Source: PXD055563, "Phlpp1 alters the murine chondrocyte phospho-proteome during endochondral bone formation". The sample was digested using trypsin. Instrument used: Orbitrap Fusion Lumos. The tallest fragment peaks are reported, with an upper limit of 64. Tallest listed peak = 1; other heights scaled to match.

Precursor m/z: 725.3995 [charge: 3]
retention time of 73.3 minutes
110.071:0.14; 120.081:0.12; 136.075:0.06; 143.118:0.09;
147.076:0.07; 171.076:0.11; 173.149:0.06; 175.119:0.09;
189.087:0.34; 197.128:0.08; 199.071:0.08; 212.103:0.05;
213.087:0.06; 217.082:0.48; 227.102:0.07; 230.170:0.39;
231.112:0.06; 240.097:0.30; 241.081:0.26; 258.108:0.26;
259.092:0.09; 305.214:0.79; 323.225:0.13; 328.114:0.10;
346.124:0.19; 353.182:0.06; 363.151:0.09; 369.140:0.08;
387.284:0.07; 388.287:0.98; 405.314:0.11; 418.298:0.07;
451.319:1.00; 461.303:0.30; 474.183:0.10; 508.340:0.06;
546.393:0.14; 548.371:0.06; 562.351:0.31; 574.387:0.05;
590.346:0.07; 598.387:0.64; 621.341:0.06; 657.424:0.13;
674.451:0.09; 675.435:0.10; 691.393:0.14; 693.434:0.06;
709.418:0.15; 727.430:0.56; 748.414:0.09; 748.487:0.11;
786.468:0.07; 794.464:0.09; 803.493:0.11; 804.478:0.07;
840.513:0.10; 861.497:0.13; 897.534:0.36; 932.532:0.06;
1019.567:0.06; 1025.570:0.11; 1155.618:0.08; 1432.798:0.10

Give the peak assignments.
{"y1": 451.319, "y2": 598.387, "y3": 727.430, "y4": 840.513, "y5": 897.534, "y7": 1155.618, "y8(2+)": 794.464, "b2": 217.082, "b3": 346.124, "b4": 474.183, "b6": 1019.567, "y3-H2O": 709.418, "b2-H2O": 199.071, "b3-H2O": 328.114, "a2": 189.087, "int. LK(+304.21)E-H2O": 657.424, "int. QLK(+304.21)": 674.451, "int. LK(+304.21)E": 675.435, "int. K(+304.21)EE": 691.393, "int. K(+304.21)EEG": 748.414, "int. EQLK(+304.21)": 803.493, "int. LK(+304.21)EE": 804.478, "imm F": 120.081, "tag ion": 305.214}

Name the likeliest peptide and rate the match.
SEEQLK(+304.21)EEGIEFK(+304.21) (very high)

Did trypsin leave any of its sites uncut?
Missed sites: 1, after K6.

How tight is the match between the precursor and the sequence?
Calculation gives m/z 725.3994, hence an error of +0.1 ppm.